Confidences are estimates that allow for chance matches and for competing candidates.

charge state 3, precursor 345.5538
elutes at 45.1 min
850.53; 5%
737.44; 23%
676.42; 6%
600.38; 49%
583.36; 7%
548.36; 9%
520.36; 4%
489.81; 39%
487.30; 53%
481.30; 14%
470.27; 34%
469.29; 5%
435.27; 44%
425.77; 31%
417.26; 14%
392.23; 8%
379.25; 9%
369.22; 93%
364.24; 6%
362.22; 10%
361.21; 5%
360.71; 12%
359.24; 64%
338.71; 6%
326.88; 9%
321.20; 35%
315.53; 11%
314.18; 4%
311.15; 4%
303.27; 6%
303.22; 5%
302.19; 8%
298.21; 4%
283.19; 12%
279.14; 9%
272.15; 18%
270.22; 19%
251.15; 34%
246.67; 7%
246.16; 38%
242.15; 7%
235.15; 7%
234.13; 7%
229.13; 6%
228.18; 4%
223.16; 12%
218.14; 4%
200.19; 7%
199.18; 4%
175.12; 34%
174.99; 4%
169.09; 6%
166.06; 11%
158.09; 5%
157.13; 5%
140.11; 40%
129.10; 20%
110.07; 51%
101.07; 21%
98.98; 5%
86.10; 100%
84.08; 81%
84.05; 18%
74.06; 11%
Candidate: K[Propionyl]IHLQIAR, toss-up; else [Propionyl]-KIHLQIAR, long shot
The peaks do not settle the modification site.
Protein's organism: Homo sapiens
Measured neutral mass: 1033.640 Da
Assigned peaks under the best match: 86.10 is Imm-L/I, 369.22 is y6++, 359.24 is y3+, 487.30 is y4+, 110.07 is Imm-H, 600.38 is y5+, 435.27 is b3+, 246.16 is y2+, 175.12 is y1+, 470.27 is y4-NH3+, 251.15 is internal-IH, 425.77 is y7++, 737.44 is y6+, 101.07 is Imm-Q, 270.22 is a2+, 84.05 is Imm-Q-NH3, 417.26 is b3-H2O+, 223.16 is internal-IH-CO, 360.71 is y6-NH3++, 548.36 is b4+, 242.15 is internal-LQ, 583.36 is y5-NH3+, 338.71 is b5++, 676.42 is b5+, 229.13 is y2-NH3+, 364.24 is internal-IHL, 157.13 is a1+, 850.53 is y7+, 158.09 is y1-NH3+, 469.29 is y4-H2O+, 298.21 is b2+, 218.14 is b3++, 520.36 is a4+

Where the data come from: The biological material was derived from Homo sapiens. Sample conditions: strain: U2OS; material: cells (histone gel bands from total extract). Proteolysis was carried out with trypsin. Instrument: Q Exactive HF, HCD.